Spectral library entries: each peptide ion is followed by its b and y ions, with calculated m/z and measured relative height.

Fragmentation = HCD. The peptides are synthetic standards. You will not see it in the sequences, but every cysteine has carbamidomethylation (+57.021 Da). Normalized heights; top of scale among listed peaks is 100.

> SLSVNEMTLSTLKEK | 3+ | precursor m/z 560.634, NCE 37
147.113 48 y1
201.123 100 b2
276.155 31 y2
288.155 8 b3
404.250 35 y3
517.334 27 y4
618.382 33 y5
647.340 10 y11++
705.414 93 y6
818.498 58 y7
919.546 94 y8
1050.586 50 y9
1179.629 10 y10
1293.672 32 y11

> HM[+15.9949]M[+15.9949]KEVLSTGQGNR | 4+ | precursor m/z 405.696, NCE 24
175.119 10 y1
237.625 3 y4++
266.135 2 y5++
289.162 4 y2
346.183 100 y3
394.675 30 b6++
451.217 17 b7++
474.242 28 y4
494.733 7 b8++
531.263 29 y5
545.257 3 b9++
632.311 3 y6

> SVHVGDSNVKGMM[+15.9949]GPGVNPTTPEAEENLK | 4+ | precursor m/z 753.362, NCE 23
147.113 5 y1
324.167 9 b3
341.661 2 b7++
423.235 12 b4
465.232 48 y8++
472.552 2 b14+++
480.257 2 b5
503.282 3 y4
515.756 11 y9++
523.910 3 b16+++
556.933 4 b17+++
595.283 6 b6
606.296 2 b12++
614.806 19 y11++
627.298 2 b19+++
632.325 4 y5
660.980 5 b20+++
671.828 2 y12++
682.315 4 b7
703.362 9 y6
708.324 9 b14++
749.873 15 y14++
785.361 12 b16++
796.358 2 b8
832.405 6 y7
834.895 25 b17++
844.397 2 y24+++
891.917 52 b18++
895.427 8 b9
896.427 2 y26+++
929.457 100 y8
955.445 3 b28+++
990.967 2 b20++
1030.505 21 y9
1041.491 12 b21++
1090.017 2 b22++
1131.553 4 y10
1228.606 8 y11

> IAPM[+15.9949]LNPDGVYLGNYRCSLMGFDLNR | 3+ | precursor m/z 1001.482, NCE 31
175.119 10 y1
185.128 7 b2
282.181 5 b3
402.246 28 y3
429.217 4 b4
542.301 3 b5
656.344 2 b6
721.363 3 y6
766.361 3 y12++
851.893 9 y14++
852.403 10 y7
908.435 9 y15++
965.487 4 y8
989.967 11 y16++
1039.501 4 y17++
1068.012 44 y18++
1076.022 3 b19++
1125.525 10 y19++
1174.052 100 y20++
1212.550 4 y10
1231.073 32 y21++
1287.615 31 y22++
1361.133 4 y23++

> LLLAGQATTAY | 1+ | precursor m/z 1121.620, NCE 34
182.081 6 y1
227.175 100 b2
253.118 9 y2
340.259 46 b3
354.166 3 y3
411.297 20 b4
455.214 4 y4
468.318 7 b5
596.377 11 b6
667.414 13 b7
768.461 2 b8